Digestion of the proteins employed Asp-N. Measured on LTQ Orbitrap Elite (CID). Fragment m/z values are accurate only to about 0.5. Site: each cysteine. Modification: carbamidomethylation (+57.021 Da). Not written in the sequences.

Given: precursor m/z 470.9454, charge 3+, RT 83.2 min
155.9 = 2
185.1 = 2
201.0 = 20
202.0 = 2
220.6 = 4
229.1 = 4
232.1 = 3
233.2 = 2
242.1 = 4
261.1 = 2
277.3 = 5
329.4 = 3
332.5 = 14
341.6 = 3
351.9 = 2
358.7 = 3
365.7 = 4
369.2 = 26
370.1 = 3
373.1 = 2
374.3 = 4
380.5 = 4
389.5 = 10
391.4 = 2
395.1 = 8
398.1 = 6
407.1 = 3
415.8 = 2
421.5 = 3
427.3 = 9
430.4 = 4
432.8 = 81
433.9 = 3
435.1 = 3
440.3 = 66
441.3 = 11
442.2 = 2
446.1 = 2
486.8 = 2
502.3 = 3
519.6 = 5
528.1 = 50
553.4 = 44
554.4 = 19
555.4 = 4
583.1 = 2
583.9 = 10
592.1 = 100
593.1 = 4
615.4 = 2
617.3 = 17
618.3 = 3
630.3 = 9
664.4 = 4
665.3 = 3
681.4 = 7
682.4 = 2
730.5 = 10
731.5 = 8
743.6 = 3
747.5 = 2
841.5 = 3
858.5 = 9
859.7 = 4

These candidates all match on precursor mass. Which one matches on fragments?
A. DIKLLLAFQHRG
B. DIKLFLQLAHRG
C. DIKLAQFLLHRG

Select B (DIKLFLQLAHRG). b and y ion matches: 8 for A, 18 for B and 7 for C.

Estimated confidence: 99%
Matched peaks: a2 at 201.0 | b2 at 229.1 | y2 at 232.1 | b6++ at 365.7 | y3 at 369.2 | y3 iso1 at 370.1 | y7-NH3++ or y10-NH3+++ at 389.5 | y11+++ at 432.8 | y4 at 440.3 | y4 iso1 at 441.3 | y9++ at 528.1 | y5 at 553.4 | y5 iso1 at 554.4 | y10++ at 592.1 | b5 at 617.3 | b5 iso1 at 618.3 | y6 at 681.4 | y6 iso1 at 682.4 | b6 at 730.5 | b7 at 858.5